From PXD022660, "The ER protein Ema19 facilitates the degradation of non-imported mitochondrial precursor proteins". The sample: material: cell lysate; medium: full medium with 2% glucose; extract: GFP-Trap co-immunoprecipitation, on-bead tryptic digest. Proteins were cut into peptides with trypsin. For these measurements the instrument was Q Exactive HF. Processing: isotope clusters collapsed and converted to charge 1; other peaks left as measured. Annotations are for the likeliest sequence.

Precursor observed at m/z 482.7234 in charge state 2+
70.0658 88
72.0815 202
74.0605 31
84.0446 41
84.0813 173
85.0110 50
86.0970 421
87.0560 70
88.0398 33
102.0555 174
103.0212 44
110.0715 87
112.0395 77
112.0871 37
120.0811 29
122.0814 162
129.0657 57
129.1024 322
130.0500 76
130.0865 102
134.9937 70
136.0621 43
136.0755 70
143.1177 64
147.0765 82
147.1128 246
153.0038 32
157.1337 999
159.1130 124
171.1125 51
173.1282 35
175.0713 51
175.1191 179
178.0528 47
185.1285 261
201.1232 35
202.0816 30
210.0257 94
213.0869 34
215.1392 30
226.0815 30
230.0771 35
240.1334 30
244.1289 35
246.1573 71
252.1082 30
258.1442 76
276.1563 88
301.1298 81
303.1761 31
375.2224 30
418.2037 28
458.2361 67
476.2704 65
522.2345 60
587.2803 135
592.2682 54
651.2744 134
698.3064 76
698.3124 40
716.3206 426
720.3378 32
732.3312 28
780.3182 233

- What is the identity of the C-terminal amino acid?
  Arginine, written R.

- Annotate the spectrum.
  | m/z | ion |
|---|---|
| 175.1191 | y(1) +R |
| 246.1573 | y(2) +A |
| 522.2345 | y(4) +EM(+15.99) |
| 651.2744 | y(5) +E |
| 780.3182 | y(6) +E |
| 185.1285 | b(2) +AI |
| 458.2361 | y(4)-CH4SO |
| 587.2803 | y(5)-CH4SO |
| 716.3206 | y(6)-CH4SO |
| 157.1337 | a(2) |
| 84.0446 | imm E-H2O |
| 86.0970 | imm L/I |
| 102.0555 | imm E |
| 112.0871 | imm R-NH3 |

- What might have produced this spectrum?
  AIEEEM(+15.99)AR
Probability: 0.98
Other possibilities: none

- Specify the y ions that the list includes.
  y1, y2, y4, y5 and y6.

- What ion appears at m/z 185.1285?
  The signal at m/z 185.1285 is annotated b(2): the first 2 residues (AI), charge 1+.

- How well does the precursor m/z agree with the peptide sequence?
  Error -0.9 ppm vs. calculated m/z 482.7238.

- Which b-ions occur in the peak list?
  b2.